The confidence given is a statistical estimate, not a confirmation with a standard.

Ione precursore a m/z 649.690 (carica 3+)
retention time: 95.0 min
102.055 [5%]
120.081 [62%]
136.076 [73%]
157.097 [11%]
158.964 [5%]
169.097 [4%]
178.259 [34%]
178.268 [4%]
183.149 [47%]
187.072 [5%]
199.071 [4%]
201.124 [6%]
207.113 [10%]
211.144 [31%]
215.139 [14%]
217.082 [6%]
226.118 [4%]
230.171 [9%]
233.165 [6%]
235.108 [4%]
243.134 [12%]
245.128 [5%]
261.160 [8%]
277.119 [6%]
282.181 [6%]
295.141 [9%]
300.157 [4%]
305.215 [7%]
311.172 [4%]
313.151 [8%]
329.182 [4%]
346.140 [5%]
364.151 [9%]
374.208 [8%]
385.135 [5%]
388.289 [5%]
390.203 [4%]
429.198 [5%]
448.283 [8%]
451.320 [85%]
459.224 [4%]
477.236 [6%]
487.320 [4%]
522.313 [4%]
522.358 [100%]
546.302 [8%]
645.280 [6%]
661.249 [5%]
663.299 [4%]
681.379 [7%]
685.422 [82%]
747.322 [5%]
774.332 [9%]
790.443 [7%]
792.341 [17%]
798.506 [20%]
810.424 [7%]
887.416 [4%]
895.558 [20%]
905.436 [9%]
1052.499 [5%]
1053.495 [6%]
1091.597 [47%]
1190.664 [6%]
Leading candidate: LEGESEFLFPLYAK[TMTpro] (confidence 99%)
Calculated mass: 1946.0362 Da
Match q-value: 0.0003
Protein match: Gamma-sarcoglycan (Sgcg, P82348)
Position in protein: 80-93
Measured neutral mass: 1946.048 Da
What each peak is:
102.055 [5%] = Imm-E
120.081 [62%] = Imm-F
136.076 [73%] = Imm-Y
157.097 [11%] = none
158.964 [5%] = none
169.097 [4%] = none
178.259 [34%] = none
178.268 [4%] = none
183.149 [47%] = int PL-CO
187.072 [5%] = int EG
199.071 [4%] = int ES-H2O
201.124 [6%] = none
207.113 [10%] = int YA-CO
211.144 [31%] = int PL
215.139 [14%] = a2
217.082 [6%] = int ES
226.118 [4%] = none
230.171 [9%] = none
233.165 [6%] = int FL-CO
235.108 [4%] = int YA
243.134 [12%] = b2
245.128 [5%] = int FP
261.160 [8%] = int FL
277.119 [6%] = int EF
282.181 [6%] = none
295.141 [9%] = none
300.157 [4%] = b3
305.215 [7%] = whole tag
311.172 [4%] = none
313.151 [8%] = none
329.182 [4%] = none
346.140 [5%] = int SEF-H2O
364.151 [9%] = int SEF
374.208 [8%] = int PLY
385.135 [5%] = none
388.289 [5%] = none
390.203 [4%] = int EFL
429.198 [5%] = b4
448.283 [8%] = y5++
451.320 [85%] = y1
459.224 [4%] = none
477.236 [6%] = int SEFL
487.320 [4%] = none
522.313 [4%] = none
522.358 [100%] = y2
546.302 [8%] = none
645.280 [6%] = none
661.249 [5%] = none
663.299 [4%] = none
681.379 [7%] = none
685.422 [82%] = y3
747.322 [5%] = none
774.332 [9%] = b7-H2O
790.443 [7%] = none
792.341 [17%] = b7
798.506 [20%] = y4
810.424 [7%] = none
887.416 [4%] = b8-H2O
895.558 [20%] = y5
905.436 [9%] = none
1052.499 [5%] = b9
1053.495 [6%] = b9 isotope
1091.597 [47%] = none
1190.664 [6%] = none

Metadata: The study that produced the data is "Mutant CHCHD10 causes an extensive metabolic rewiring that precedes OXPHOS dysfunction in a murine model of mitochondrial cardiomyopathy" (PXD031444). organism=Mus musculus. Sample conditions: material: heart. Digestion: trypsin. The instrument was Orbitrap Fusion Lumos, and the fragmentation method was HCD.